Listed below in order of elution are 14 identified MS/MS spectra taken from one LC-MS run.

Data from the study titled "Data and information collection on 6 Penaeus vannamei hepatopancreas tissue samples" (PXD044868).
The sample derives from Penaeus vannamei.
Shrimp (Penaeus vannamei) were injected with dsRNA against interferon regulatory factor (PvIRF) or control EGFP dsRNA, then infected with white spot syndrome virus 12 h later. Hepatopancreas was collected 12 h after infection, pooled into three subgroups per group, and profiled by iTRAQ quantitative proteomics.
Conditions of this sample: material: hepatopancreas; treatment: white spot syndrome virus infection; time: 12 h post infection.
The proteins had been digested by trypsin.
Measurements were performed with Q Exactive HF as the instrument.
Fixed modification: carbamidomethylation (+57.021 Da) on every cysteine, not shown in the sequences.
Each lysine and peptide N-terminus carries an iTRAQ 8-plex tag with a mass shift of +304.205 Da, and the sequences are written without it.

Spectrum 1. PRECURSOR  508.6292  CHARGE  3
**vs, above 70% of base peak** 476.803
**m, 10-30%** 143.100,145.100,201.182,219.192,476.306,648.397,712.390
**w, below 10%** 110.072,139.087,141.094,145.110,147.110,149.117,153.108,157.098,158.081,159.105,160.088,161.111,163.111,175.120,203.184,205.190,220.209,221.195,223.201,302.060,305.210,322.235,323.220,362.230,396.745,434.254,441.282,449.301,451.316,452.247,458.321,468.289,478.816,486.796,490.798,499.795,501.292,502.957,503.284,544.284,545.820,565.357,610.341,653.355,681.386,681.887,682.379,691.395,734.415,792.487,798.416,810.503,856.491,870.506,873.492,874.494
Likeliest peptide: EKNPQGSR
ID confidence: high
Modified residues: only the fixed ones
Mass error: -1.3 ppm
Protein: Protein PRRC2C (C7M84_019993, A0A3R7QAZ5)
Location: 330-337
Taxon: Penaeus vannamei
Order not shown by the fragments: K2-N3, P4-Q5, G6-S7
Labelled peaks: 160.09 (y3^2), 175.12 (y1), 305.21 (intact tag), 434.25 (b1), 490.80 (b3^2), 502.96 (prec-NH3^3), 544.28 (y5), 545.82 (y7^2)

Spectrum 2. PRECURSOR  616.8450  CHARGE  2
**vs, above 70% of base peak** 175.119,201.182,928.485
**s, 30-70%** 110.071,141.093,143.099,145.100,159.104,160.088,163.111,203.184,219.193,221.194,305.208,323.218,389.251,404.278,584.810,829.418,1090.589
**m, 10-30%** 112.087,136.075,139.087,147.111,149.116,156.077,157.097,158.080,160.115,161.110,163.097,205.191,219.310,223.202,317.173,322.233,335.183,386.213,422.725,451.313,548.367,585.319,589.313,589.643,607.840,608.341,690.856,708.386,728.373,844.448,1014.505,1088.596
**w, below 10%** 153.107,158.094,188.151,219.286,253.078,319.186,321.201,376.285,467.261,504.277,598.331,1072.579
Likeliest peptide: VTSHDLTR
ID confidence: very high
Modified residues: only the fixed ones
Mass error: -5.9 ppm
Order not shown by the fragments: S3-H4, L6-T7
Labelled peaks: 110.07 (imm(H)), 112.09 (imm(R-NH3)), 158.09 (y1-NH3), 175.12 (y1), 376.29 (a1), 389.25 (y3), 404.28 (b1), 422.73 (b5^2), 504.28 (y4), 607.84 (prec-H2O^2), 608.34 (prec-NH3^2), 728.37 (y6), 829.42 (y7), 844.45 (b5)

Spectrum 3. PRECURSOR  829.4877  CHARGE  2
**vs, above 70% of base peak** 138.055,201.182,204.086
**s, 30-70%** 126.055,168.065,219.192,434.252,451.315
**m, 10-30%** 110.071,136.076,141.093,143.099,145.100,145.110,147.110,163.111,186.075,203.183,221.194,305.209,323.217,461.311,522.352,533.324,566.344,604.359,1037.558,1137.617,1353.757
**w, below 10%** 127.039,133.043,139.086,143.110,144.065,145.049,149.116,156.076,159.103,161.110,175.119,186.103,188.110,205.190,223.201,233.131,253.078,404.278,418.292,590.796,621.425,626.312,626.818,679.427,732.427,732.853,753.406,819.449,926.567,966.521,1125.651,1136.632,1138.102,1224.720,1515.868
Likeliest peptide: EVAQSFAVAK
ID confidence: very high
Modified residues: only the fixed ones
Mass error: -3.1 ppm
Order not shown by the fragments: none
Labelled peaks: 434.25 (b1), 451.32 (y1), 522.35 (y2), 533.32 (b2), 604.36 (b3), 621.43 (y3), 732.43 (b4), 819.45 (b5), 926.57 (y6), 966.52 (b6), 1037.56 (b7), 1125.65 (y8), 1136.63 (b8), 1224.72 (y9)

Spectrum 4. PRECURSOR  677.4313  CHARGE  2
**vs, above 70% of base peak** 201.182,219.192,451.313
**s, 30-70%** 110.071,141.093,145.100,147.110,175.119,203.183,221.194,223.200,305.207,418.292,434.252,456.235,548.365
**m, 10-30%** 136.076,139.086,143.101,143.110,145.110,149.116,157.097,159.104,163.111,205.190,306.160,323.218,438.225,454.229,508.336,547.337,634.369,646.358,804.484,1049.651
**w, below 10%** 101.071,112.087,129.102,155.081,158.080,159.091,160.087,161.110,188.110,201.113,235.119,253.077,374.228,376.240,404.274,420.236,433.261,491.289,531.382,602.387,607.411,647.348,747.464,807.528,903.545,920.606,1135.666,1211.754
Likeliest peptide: ELSLGVK
ID confidence: high
Modified residues: only the fixed ones
Mass error: -0.6 ppm
Protein: Putative glycoprotein 3-alpha-L-fucosyltransferase A-like (C7M84_011049, A0A423T2D4)
Location: 134-140
Taxon: Penaeus vannamei
Order not shown by the fragments: none
Labelled peaks: 404.27 (y5^2), 434.25 (b1), 451.31 (y1), 547.34 (b2), 607.41 (y3), 634.37 (b3), 747.46 (b4), 804.48 (b5), 807.53 (y5), 903.55 (b6), 920.61 (y6)

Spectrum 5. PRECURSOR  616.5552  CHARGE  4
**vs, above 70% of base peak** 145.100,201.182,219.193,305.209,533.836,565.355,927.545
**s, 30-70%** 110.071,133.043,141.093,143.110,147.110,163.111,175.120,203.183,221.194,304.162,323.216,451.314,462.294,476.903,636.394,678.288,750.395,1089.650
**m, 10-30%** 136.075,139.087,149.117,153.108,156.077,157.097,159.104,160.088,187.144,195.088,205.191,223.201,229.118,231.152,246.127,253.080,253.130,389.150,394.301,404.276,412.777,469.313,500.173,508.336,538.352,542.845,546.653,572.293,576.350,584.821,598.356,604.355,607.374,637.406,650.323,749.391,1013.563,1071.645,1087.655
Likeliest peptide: WKLDCNTCVCVDER
ID confidence: high
Modified residues: only the fixed ones
Mass error: -2.0 ppm
Order not shown by the fragments: W1-K2, L3-D4, C5-V9, C10-D12
Labelled peaks: 133.04 (imm(C(cam))), 175.12 (y1), 304.16 (y2), 462.29 (b2^2), 576.35 (b4^2), 678.29 (y5)

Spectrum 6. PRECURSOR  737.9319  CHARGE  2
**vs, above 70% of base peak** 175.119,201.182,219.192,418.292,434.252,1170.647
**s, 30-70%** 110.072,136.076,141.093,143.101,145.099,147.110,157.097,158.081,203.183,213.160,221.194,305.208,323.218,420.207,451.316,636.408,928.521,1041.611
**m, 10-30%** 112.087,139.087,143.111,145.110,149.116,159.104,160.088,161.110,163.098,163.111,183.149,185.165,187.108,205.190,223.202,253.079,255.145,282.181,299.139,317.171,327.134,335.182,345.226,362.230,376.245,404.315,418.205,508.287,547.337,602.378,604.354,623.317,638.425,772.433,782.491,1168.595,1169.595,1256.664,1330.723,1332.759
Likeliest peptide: EIGVGSVLSGPR
ID confidence: high
Modified residues: only the fixed ones
Mass error: +2.3 ppm
Protein: Putative vitelline membrane outer layer protein 1-like (C7M84_024058, A0A423U2A3)
Location: 33-44
Taxon: Penaeus vannamei
Order not shown by the fragments: G5-P11
Labelled peaks: 112.09 (imm(R-NH3)), 175.12 (y1), 255.15 (y2-NH3), 434.25 (b1), 547.34 (b2), 604.35 (b3), 772.43 (y8), 928.52 (y10), 1041.61 (y11)

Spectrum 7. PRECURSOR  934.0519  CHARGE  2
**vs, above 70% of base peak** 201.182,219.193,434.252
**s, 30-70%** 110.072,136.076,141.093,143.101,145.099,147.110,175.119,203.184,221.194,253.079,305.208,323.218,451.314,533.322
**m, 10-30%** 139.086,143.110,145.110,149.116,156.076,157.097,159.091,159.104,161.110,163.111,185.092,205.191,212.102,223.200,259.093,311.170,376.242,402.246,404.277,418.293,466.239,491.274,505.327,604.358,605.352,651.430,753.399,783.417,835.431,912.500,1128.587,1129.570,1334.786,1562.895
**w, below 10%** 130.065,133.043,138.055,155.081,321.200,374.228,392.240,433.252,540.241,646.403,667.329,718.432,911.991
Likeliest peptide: EVPASVTLDSLK
ID confidence: high
Modified residues: only the fixed ones
Mass error: -1.7 ppm
Protein: Carboxypeptidase D (C7M84_011705, A0A423T0N9)
Location: 70-81
Taxon: Penaeus vannamei
Order not shown by the fragments: P3-D9, S10-L11
Labelled peaks: 305.21 (intact tag), 434.25 (b1), 451.31 (y1), 505.33 (a2), 533.32 (b2), 651.43 (y3), 1334.79 (y10)

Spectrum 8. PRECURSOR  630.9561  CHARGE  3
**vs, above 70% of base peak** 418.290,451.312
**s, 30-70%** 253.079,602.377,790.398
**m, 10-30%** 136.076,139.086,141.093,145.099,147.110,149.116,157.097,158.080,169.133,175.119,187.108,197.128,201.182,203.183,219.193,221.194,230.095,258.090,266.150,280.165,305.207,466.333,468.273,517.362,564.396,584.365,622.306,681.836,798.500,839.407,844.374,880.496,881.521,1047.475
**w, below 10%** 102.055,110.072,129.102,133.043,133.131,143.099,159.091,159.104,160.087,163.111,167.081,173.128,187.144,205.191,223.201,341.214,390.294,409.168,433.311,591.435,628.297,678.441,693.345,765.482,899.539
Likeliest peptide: YCSEPCPAGFWGR
ID confidence: high
Modified residues: only the fixed ones
Mass error: -1.6 ppm
Protein: Putative multiple epidermal growth factor-like domains protein 6 isoform X6 (C7M84_003530, A0A3R7NFP6)
Location: 435-447
Taxon: Penaeus vannamei
Order not shown by the fragments: S3-E4, P5-C6, G9-G12
Labelled peaks: 102.06 (imm(E)), 133.04 (imm(C(cam))), 136.08 (imm(Y)), 159.09 (imm(W)), 175.12 (y1), 468.27 (b1), 622.31 (y5), 628.30 (b2), 693.35 (y6), 790.40 (y7), 844.37 (b4), 1047.48 (y9)

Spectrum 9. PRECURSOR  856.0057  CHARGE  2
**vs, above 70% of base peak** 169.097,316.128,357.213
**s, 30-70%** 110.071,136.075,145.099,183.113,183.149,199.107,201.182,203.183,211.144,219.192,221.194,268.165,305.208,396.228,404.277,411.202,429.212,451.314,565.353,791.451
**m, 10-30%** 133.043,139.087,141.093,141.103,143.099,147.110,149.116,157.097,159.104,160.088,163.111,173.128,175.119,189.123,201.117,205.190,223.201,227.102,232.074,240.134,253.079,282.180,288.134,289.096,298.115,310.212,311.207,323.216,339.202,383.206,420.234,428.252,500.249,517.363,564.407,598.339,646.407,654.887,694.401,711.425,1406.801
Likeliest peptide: VLEIEGSDLK
ID confidence: high
Modified residues: only the fixed ones
Mass error: -3.3 ppm
Protein: Putative AT-rich interactive domain-containing protein 2 isoform X2 (C7M84_015017, A0A3R7PX34)
Location: 370-379
Taxon: Penaeus vannamei
Order not shown by the fragments: I4-D8
Labelled peaks: 404.28 (b1), 451.31 (y1), 517.36 (b2), 564.41 (y2), 646.41 (b3)

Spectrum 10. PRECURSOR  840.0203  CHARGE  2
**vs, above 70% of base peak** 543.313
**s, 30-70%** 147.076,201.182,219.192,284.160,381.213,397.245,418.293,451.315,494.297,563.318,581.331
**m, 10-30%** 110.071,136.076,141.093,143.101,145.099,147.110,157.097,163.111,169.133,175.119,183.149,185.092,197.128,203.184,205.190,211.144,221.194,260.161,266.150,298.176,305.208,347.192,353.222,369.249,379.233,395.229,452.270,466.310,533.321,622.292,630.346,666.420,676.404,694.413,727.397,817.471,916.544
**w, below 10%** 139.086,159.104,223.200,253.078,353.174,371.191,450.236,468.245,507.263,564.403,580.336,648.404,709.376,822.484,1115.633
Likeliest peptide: LDGLNVAQIK
ID confidence: high
Modified residues: only the fixed ones
Mass error: +1.3 ppm
Order not shown by the fragments: G3-N5, A7-Q8
Labelled peaks: 418.29 (b1), 451.32 (y1), 533.32 (b2), 564.40 (y2), 817.47 (b5), 916.54 (b6), 1115.63 (b8)

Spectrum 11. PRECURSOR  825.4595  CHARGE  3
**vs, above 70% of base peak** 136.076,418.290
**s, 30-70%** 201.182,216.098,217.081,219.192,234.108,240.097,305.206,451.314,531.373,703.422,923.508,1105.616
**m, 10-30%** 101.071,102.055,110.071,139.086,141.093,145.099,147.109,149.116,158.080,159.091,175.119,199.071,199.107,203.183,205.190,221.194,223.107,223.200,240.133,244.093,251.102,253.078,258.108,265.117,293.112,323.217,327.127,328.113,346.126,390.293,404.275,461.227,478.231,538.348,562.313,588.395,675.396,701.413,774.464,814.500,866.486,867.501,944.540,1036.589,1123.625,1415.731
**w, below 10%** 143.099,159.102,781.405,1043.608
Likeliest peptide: ADALVSTVGADQEVIYSK
ID confidence: high
Modified residues: only the fixed ones
Mass error: +1.7 ppm
Protein: FACT complex subunit (C7M84_018023, A0A3R7P8T5)
Location: 22-39
Taxon: Penaeus vannamei
Order not shown by the fragments: A1-A3, S6-V14
Labelled peaks: 101.07 (imm(Q)), 102.06 (imm(E)), 136.08 (imm(Y)), 451.31 (y1), 538.35 (y2), 562.31 (b3), 675.40 (b4), 701.41 (y3), 774.46 (b5), 814.50 (y4), 944.54 (b7-H2O), 1043.61 (b8-H2O), 1415.73 (b12-NH3)

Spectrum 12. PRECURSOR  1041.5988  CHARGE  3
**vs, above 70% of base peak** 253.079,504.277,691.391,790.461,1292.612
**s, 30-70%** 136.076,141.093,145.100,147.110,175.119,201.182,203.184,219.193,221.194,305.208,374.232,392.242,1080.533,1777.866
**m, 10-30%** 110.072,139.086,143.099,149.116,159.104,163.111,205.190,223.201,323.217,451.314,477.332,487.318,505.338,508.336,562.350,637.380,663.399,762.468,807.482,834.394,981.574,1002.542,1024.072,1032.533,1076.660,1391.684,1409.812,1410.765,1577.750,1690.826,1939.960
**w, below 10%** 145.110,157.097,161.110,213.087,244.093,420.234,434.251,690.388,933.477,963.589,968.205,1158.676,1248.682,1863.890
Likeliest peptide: EKDFKELEDLGVAVEGK
ID confidence: high
Modified residues: only the fixed ones
Mass error: -6.4 ppm
Protein: Aminopeptidase NAALADL1 (C7M84_003070, A0A423TP75)
Location: 164-180
Taxon: Penaeus vannamei
Order not shown by the fragments: K2-D3, F4-D9, G11-V12, A13-V14
Labelled peaks: 434.25 (b1), 451.31 (y1), 508.34 (y2), 637.38 (y3), 790.46 (y5-NH3), 807.48 (y5), 963.59 (y7), 981.57 (b3), 1024.07 (b9^2), 1076.66 (y8), 1158.68 (b12^2)

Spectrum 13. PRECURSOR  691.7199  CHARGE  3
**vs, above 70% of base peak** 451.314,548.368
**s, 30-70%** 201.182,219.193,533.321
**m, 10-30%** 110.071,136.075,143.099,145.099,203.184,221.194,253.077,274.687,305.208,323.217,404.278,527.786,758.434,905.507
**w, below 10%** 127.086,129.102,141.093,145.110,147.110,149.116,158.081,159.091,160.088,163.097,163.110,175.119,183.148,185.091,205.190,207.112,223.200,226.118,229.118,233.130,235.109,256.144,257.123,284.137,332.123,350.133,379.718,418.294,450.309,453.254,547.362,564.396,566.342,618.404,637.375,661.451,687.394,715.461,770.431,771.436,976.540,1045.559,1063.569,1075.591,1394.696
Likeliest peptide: VEPGAFASFDSIPK
ID confidence: very high
Modified residues: only the fixed ones
Mass error: -1.2 ppm
Order not shown by the fragments: P3-G4, F9-S11
Labelled peaks: 207.11 (SF-CO internal), 226.12 (PGA internal), 235.11 (SF internal), 274.69 (y2^2), 332.12 (SFD-H2O internal), 350.13 (SFD internal), 404.28 (b1), 451.31 (y1), 533.32 (b2), 548.37 (y2), 661.45 (y3), 687.39 (b4), 758.43 (b5), 905.51 (b6), 976.54 (b7), 1045.56 (b8-H2O), 1063.57 (b8), 1394.70 (b11-H2O)

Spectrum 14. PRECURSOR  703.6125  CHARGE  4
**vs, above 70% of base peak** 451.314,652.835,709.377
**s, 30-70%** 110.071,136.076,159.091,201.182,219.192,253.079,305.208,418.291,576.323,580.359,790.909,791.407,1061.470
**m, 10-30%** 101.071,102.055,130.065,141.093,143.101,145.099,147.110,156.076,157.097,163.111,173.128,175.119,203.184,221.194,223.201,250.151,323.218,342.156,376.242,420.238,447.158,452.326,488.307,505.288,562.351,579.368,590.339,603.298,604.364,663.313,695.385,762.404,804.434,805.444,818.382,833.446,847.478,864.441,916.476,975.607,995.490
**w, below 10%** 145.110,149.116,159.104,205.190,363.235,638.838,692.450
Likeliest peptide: DLEEREEVIYFFDNQEK
ID confidence: very high
Modified residues: only the fixed ones
Mass error: -0.5 ppm
Protein: 28S ribosomal protein S27, mitochondrial (C7M84_024872, A0A3R7PZE4)
Location: 388-404
Taxon: Penaeus vannamei
Order not shown by the fragments: L2-E4, R5-E7, F12-D13, N14-Q15
Labelled peaks: 101.07 (imm(Q)), 102.06 (imm(E)), 136.08 (imm(Y)), 420.24 (b1), 451.31 (y1), 562.35 (y2-H2O), 580.36 (y2), 603.30 (b7^2), 652.84 (b8^2), 709.38 (b9^2), 790.91 (b10^2), 791.41 (b4), 864.44 (b11^2), 995.49 (b13^2)